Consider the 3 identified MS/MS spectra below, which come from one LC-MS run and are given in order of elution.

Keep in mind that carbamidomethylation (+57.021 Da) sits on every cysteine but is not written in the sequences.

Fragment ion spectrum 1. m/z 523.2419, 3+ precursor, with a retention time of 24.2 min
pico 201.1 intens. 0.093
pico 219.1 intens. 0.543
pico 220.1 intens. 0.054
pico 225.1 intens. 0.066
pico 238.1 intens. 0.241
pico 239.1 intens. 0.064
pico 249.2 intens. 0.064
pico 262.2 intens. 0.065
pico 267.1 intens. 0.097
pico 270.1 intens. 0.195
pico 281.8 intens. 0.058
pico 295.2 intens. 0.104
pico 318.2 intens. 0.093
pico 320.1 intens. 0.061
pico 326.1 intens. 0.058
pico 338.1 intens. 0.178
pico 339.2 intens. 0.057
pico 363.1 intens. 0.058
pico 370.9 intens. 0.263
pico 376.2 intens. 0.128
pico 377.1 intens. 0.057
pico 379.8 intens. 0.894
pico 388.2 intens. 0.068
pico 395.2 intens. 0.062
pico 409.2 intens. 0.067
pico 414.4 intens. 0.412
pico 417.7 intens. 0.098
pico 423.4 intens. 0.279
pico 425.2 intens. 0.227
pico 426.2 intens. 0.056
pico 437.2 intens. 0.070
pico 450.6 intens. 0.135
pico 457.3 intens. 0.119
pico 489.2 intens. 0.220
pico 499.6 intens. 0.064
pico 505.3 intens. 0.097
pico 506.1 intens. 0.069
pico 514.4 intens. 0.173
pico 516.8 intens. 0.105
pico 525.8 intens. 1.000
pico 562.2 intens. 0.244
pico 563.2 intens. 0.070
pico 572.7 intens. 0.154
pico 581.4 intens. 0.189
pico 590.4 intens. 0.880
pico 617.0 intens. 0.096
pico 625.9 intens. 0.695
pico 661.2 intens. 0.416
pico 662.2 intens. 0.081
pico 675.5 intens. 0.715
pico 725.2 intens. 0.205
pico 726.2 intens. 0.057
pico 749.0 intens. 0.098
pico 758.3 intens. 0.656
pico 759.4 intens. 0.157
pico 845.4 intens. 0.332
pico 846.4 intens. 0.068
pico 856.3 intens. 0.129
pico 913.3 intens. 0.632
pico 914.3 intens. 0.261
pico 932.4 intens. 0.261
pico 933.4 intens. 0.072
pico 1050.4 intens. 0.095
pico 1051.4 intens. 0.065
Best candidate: AFVAEHGMYHSYR
ID confidence: near certain
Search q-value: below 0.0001 | Protein match: Ribonucleoside-diphosphate reductase subunit alpha (nrdE, P50620) | Observed mass: 1566.704 Da | Residues the ladder does not order: Y12-R13
Assignments:
pico 201.1 intens. 0.093 [b2-H2O]
pico 219.1 intens. 0.543 [b2]
pico 220.1 intens. 0.054 [none]
pico 225.1 intens. 0.066 [none]
pico 238.1 intens. 0.241 [none]
pico 239.1 intens. 0.064 [none]
pico 249.2 intens. 0.064 [none]
pico 262.2 intens. 0.065 [none]
pico 267.1 intens. 0.097 [none]
pico 270.1 intens. 0.195 [none]
pico 281.8 intens. 0.058 [none]
pico 295.2 intens. 0.104 [none]
pico 318.2 intens. 0.093 [b3]
pico 320.1 intens. 0.061 [y2-H2O]
pico 326.1 intens. 0.058 [none]
pico 338.1 intens. 0.178 [y2]
pico 339.2 intens. 0.057 [none]
pico 363.1 intens. 0.058 [y5^2+]
pico 370.9 intens. 0.263 [none]
pico 376.2 intens. 0.128 [none]
pico 377.1 intens. 0.057 [none]
pico 379.8 intens. 0.894 [none]
pico 388.2 intens. 0.068 [none]
pico 395.2 intens. 0.062 [none]
pico 409.2 intens. 0.067 [none]
pico 414.4 intens. 0.412 [none]
pico 417.7 intens. 0.098 [y10^3+]
pico 423.4 intens. 0.279 [none]
pico 425.2 intens. 0.227 [y3]
pico 426.2 intens. 0.056 [y3 M+1]
pico 437.2 intens. 0.070 [none]
pico 450.6 intens. 0.135 [y11^3+]
pico 457.3 intens. 0.119 [y7^2+]
pico 489.2 intens. 0.220 [none]
pico 499.6 intens. 0.064 [none]
pico 505.3 intens. 0.097 [none]
pico 506.1 intens. 0.069 [none]
pico 514.4 intens. 0.173 [none]
pico 516.8 intens. 0.105 [none]
pico 525.8 intens. 1.000 [y8^2+]
pico 562.2 intens. 0.244 [y4]
pico 563.2 intens. 0.070 [none]
pico 572.7 intens. 0.154 [b10^2+]
pico 581.4 intens. 0.189 [y9-H2O^2+]
pico 590.4 intens. 0.880 [y9^2+]
pico 617.0 intens. 0.096 [none]
pico 625.9 intens. 0.695 [y10^2+]
pico 661.2 intens. 0.416 [none]
pico 662.2 intens. 0.081 [none]
pico 675.5 intens. 0.715 [y11^2+]
pico 725.2 intens. 0.205 [y5]
pico 726.2 intens. 0.057 [y5 M+1]
pico 749.0 intens. 0.098 [y12^2+]
pico 758.3 intens. 0.656 [none]
pico 759.4 intens. 0.157 [none]
pico 845.4 intens. 0.332 [none]
pico 846.4 intens. 0.068 [none]
pico 856.3 intens. 0.129 [y6]
pico 913.3 intens. 0.632 [y7]
pico 914.3 intens. 0.261 [y7 M+1]
pico 932.4 intens. 0.261 [none]
pico 933.4 intens. 0.072 [none]
pico 1050.4 intens. 0.095 [y8]
pico 1051.4 intens. 0.065 [y8 M+1]

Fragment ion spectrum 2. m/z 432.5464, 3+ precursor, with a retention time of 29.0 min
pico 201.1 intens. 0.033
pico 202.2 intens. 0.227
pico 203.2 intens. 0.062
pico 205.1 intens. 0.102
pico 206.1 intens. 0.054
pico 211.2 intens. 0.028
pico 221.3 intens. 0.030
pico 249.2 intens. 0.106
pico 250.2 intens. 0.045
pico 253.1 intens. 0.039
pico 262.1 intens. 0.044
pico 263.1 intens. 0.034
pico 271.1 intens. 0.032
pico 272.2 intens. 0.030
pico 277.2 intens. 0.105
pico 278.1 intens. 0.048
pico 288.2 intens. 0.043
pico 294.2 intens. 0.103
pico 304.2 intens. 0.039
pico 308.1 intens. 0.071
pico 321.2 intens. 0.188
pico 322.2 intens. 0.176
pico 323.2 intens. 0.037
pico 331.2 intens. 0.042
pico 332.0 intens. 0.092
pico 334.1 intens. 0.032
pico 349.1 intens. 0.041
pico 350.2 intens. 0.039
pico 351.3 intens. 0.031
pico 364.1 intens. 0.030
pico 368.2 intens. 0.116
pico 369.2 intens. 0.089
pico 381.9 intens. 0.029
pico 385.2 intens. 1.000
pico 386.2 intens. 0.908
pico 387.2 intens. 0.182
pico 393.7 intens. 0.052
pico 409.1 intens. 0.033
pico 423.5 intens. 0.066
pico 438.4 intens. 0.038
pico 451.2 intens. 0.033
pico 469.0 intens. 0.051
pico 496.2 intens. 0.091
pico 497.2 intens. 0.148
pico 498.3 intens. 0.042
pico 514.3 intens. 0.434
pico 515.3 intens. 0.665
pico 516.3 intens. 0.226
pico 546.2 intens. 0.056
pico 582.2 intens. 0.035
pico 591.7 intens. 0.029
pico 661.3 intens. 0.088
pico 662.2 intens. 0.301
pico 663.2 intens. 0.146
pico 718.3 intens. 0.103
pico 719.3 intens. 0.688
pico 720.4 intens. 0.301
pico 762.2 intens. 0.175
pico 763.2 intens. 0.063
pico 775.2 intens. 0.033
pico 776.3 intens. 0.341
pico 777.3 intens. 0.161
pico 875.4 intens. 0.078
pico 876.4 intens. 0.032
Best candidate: LSGYISEHDFK
ID confidence: very likely
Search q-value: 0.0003 | Protein match: Probable 3-hydroxyacyl-CoA dehydrogenase (fadN, O32178) | Observed mass: 1294.617 Da | Residues the ladder does not order: L1-S2, G3-Y4, S6-E7, F10-K11
Assignments:
pico 201.1 intens. 0.033 [b2]
pico 202.2 intens. 0.227 [none]
pico 203.2 intens. 0.062 [none]
pico 205.1 intens. 0.102 [y3^2+]
pico 206.1 intens. 0.054 [none]
pico 211.2 intens. 0.028 [none]
pico 221.3 intens. 0.030 [none]
pico 249.2 intens. 0.106 [none]
pico 250.2 intens. 0.045 [none]
pico 253.1 intens. 0.039 [none]
pico 262.1 intens. 0.044 [none]
pico 263.1 intens. 0.034 [none]
pico 271.1 intens. 0.032 [none]
pico 272.2 intens. 0.030 [none]
pico 277.2 intens. 0.105 [y2-NH3]
pico 278.1 intens. 0.048 [none]
pico 288.2 intens. 0.043 [none]
pico 294.2 intens. 0.103 [y2]
pico 304.2 intens. 0.039 [none]
pico 308.1 intens. 0.071 [none]
pico 321.2 intens. 0.188 [none]
pico 322.2 intens. 0.176 [none]
pico 323.2 intens. 0.037 [none]
pico 331.2 intens. 0.042 [none]
pico 332.0 intens. 0.092 [none]
pico 334.1 intens. 0.032 [none]
pico 349.1 intens. 0.041 [none]
pico 350.2 intens. 0.039 [none]
pico 351.3 intens. 0.031 [none]
pico 364.1 intens. 0.030 [none]
pico 368.2 intens. 0.116 [none]
pico 369.2 intens. 0.089 [none]
pico 381.9 intens. 0.029 [none]
pico 385.2 intens. 1.000 [none]
pico 386.2 intens. 0.908 [none]
pico 387.2 intens. 0.182 [none]
pico 393.7 intens. 0.052 [none]
pico 409.1 intens. 0.033 [y3]
pico 423.5 intens. 0.066 [none]
pico 438.4 intens. 0.038 [y7^2+]
pico 451.2 intens. 0.033 [none]
pico 469.0 intens. 0.051 [none]
pico 496.2 intens. 0.091 [none]
pico 497.2 intens. 0.148 [none]
pico 498.3 intens. 0.042 [none]
pico 514.3 intens. 0.434 [none]
pico 515.3 intens. 0.665 [none]
pico 516.3 intens. 0.226 [none]
pico 546.2 intens. 0.056 [y4]
pico 582.2 intens. 0.035 [none]
pico 591.7 intens. 0.029 [none]
pico 661.3 intens. 0.088 [none]
pico 662.2 intens. 0.301 [none]
pico 663.2 intens. 0.146 [none]
pico 718.3 intens. 0.103 [none]
pico 719.3 intens. 0.688 [none]
pico 720.4 intens. 0.301 [none]
pico 762.2 intens. 0.175 [y6]
pico 763.2 intens. 0.063 [y6 M+1]
pico 775.2 intens. 0.033 [none]
pico 776.3 intens. 0.341 [none]
pico 777.3 intens. 0.161 [none]
pico 875.4 intens. 0.078 [y7]
pico 876.4 intens. 0.032 [y7 M+1]

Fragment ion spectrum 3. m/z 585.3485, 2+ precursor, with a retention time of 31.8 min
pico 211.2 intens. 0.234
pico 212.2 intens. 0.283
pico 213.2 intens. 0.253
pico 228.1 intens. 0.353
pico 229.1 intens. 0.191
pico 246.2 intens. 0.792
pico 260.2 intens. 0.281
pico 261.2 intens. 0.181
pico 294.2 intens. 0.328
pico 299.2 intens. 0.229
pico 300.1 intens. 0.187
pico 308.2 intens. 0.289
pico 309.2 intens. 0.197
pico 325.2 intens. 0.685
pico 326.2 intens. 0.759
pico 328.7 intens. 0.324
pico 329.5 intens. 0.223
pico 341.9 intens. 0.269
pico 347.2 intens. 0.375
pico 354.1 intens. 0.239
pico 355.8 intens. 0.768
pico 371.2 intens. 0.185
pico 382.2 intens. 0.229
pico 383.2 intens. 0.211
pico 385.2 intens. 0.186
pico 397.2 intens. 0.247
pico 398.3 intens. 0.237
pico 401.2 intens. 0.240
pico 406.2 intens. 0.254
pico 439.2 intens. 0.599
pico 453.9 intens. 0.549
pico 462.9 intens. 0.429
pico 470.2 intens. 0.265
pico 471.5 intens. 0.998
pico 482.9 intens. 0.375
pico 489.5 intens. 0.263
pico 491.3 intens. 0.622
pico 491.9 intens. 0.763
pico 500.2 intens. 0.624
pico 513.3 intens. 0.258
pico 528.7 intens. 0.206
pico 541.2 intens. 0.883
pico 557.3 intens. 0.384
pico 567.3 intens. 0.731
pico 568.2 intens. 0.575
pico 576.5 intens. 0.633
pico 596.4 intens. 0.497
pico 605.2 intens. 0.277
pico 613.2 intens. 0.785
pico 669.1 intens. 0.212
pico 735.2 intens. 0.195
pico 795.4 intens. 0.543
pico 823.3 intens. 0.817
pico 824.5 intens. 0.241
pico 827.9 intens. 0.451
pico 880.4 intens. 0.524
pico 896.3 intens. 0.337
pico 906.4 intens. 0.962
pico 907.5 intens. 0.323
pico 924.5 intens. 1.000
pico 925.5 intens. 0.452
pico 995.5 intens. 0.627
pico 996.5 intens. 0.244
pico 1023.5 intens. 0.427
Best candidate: IDRDLPLTVK
ID confidence: near certain
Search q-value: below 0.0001 | Protein match: Putative rRNA methyltransferase YqxC (yqxC, P19672) | Observed mass: 1168.682 Da | Residues the ladder does not order: I1-D2, P6-L7
Assignments:
pico 211.2 intens. 0.234 [b2-H2O]
pico 212.2 intens. 0.283 [none]
pico 213.2 intens. 0.253 [none]
pico 228.1 intens. 0.353 [y2-H2O]
pico 229.1 intens. 0.191 [none]
pico 246.2 intens. 0.792 [y2]
pico 260.2 intens. 0.281 [none]
pico 261.2 intens. 0.181 [none]
pico 294.2 intens. 0.328 [none]
pico 299.2 intens. 0.229 [none]
pico 300.1 intens. 0.187 [none]
pico 308.2 intens. 0.289 [none]
pico 309.2 intens. 0.197 [none]
pico 325.2 intens. 0.685 [none]
pico 326.2 intens. 0.759 [none]
pico 328.7 intens. 0.324 [none]
pico 329.5 intens. 0.223 [none]
pico 341.9 intens. 0.269 [none]
pico 347.2 intens. 0.375 [y3]
pico 354.1 intens. 0.239 [none]
pico 355.8 intens. 0.768 [none]
pico 371.2 intens. 0.185 [none]
pico 382.2 intens. 0.229 [none]
pico 383.2 intens. 0.211 [none]
pico 385.2 intens. 0.186 [b3]
pico 397.2 intens. 0.247 [none]
pico 398.3 intens. 0.237 [none]
pico 401.2 intens. 0.240 [none]
pico 406.2 intens. 0.254 [none]
pico 439.2 intens. 0.599 [none]
pico 453.9 intens. 0.549 [none]
pico 462.9 intens. 0.429 [none]
pico 470.2 intens. 0.265 [none]
pico 471.5 intens. 0.998 [y8^2+]
pico 482.9 intens. 0.375 [none]
pico 489.5 intens. 0.263 [none]
pico 491.3 intens. 0.622 [none]
pico 491.9 intens. 0.763 [none]
pico 500.2 intens. 0.624 [b4]
pico 513.3 intens. 0.258 [none]
pico 528.7 intens. 0.206 [none]
pico 541.2 intens. 0.883 [none]
pico 557.3 intens. 0.384 [y5]
pico 567.3 intens. 0.731 [none]
pico 568.2 intens. 0.575 [none]
pico 576.5 intens. 0.633 [parent-H2O^2+]
pico 596.4 intens. 0.497 [none]
pico 605.2 intens. 0.277 [none]
pico 613.2 intens. 0.785 [b5]
pico 669.1 intens. 0.212 [none]
pico 735.2 intens. 0.195 [none]
pico 795.4 intens. 0.543 [none]
pico 823.3 intens. 0.817 [b7]
pico 824.5 intens. 0.241 [b7 M+1]
pico 827.9 intens. 0.451 [none]
pico 880.4 intens. 0.524 [none]
pico 896.3 intens. 0.337 [none]
pico 906.4 intens. 0.962 [b8-H2O]
pico 907.5 intens. 0.323 [b8-H2O M+1]
pico 924.5 intens. 1.000 [b8]
pico 925.5 intens. 0.452 [b8 M+1]
pico 995.5 intens. 0.627 [none]
pico 996.5 intens. 0.244 [none]
pico 1023.5 intens. 0.427 [b9]

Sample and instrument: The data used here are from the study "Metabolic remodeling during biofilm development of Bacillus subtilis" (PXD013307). The sample material stems from Bacillus subtilis subsp. subtilis NCIB 3610 = ATCC 6051 = DSM 10. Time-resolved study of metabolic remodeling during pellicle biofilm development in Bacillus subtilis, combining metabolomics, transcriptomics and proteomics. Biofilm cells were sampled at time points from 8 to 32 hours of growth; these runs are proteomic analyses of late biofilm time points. Sample conditions: strain: NCIB 3610; material: pellicle biofilm cells; time: 28 h. The peptides come from proteins digested with trypsin. Fragmented using HCD. Fragment masses are of low resolution, good to about 0.5 m/z.